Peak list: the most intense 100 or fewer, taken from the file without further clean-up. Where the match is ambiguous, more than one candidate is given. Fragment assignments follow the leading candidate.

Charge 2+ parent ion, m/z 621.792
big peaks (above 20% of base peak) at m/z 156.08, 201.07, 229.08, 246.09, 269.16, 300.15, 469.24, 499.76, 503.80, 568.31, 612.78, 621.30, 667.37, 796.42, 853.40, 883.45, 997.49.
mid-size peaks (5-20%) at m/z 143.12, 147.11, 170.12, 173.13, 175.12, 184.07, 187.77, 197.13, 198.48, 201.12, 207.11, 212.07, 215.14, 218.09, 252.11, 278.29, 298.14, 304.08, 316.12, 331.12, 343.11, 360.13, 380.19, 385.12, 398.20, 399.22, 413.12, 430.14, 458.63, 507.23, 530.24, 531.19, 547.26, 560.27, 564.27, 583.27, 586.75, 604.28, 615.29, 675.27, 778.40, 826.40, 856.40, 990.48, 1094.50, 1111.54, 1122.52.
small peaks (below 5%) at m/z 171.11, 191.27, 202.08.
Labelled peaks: 156.08 -> y1 +H; 269.16 -> y2 +I; 398.20 -> y3 +E; 469.24 -> y4 +A; 568.31 -> y5 +V; 667.37 -> y6 +V; 796.42 -> y7 +E; 883.45 -> y8 +S; 997.49 -> y9 +N; 1111.54 -> y10 +N; 246.09 -> b2 +MN; 360.13 -> b3 +N; 675.27 -> b6 +SEV; 380.19 -> y3-H2O; 778.40 -> y7-H2O; 1094.50 -> y10-NH3; 547.26 -> y10-H2O 2+; 343.11 -> b3-NH3; 430.14 -> b4-NH3; 218.09 -> a2; 612.78 -> prec-H2O 2+; 143.12 -> internal VA-CO; 171.11 -> internal VA; 184.07 -> internal NS-H2O; 202.08 -> internal NS; 300.15 -> internal VAE; 316.12 -> internal NNS; 331.12 -> internal NSE; 399.22 -> internal EVVA
Putative peptide: MNNSEVVAEIH (prob. 99%)
Modified residues: none
Elemental formula: C51H83N15O19S
Share of listed intensity explained: 63%
Bonds covered: 10 of 10
Precursor neutral mass: 1241.569 Da
Termini: one end was not made by the enzyme
Order not shown by the fragments: none

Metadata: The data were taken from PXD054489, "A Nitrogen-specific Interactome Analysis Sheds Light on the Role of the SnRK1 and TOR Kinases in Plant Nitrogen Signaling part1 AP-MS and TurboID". Biological source: Arabidopsis thaliana. Sample details: strain: PSB-D cell culture; material: cell suspension culture cells. Proteins were proteolysed with trypsin. The instrument used was Q Exactive.